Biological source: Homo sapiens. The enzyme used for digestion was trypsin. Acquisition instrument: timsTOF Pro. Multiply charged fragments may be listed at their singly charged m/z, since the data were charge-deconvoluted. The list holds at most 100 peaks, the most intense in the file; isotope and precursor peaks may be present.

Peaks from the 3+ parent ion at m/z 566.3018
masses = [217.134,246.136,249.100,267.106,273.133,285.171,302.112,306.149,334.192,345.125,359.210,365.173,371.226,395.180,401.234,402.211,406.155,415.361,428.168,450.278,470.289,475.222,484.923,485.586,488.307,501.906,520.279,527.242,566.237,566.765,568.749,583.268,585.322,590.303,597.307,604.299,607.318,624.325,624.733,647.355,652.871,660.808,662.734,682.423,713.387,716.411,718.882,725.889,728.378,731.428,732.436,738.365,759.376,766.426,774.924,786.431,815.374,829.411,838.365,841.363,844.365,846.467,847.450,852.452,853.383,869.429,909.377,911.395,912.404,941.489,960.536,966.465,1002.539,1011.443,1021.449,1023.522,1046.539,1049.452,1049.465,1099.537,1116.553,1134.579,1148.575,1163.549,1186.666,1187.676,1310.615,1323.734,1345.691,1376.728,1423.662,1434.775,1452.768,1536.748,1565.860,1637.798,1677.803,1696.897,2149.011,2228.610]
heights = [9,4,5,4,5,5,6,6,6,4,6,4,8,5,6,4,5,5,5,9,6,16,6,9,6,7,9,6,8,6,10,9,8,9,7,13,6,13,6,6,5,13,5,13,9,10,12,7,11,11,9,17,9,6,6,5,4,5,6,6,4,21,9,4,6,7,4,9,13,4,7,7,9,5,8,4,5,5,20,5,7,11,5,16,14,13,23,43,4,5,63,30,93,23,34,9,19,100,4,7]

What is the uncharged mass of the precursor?
Result 1695.884 Da; calc: (m/z − 1.00728) × 3.

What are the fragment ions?
y4 at 488.307, y6 +DK at 731.428, y7 +D at 846.467, y10 +LNL at 1186.666, y11 +H at 1323.734, y12 +E at 1452.768, y13 +I at 1565.860, b5 at 624.325, b6 +N at 738.365, b8 +LD at 966.465, y4-H2O at 470.289, y10-NH3^2 at 585.322, y12-H2O at 1434.775, y13-NH3^2 at 774.924, b8-NH3^2 at 475.222, b11-H2O^2 at 660.808, a2 at 217.134, p at 1696.897, y6 iso1 at 732.436, y10 iso1 at 1187.676

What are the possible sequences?
MIEHLNLDDKELVK
ID confidence: 0.99

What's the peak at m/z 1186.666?
m/z 1186.666 is due to y10, that is, the last 10 residues (LNLDDKELVK), charge 1+.

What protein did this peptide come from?
Nesprin-1 (SYNE1, Q8NF91), residues 4302 to 4315.

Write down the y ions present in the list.
y4, y6, y7, y10, y11, y12 and y13.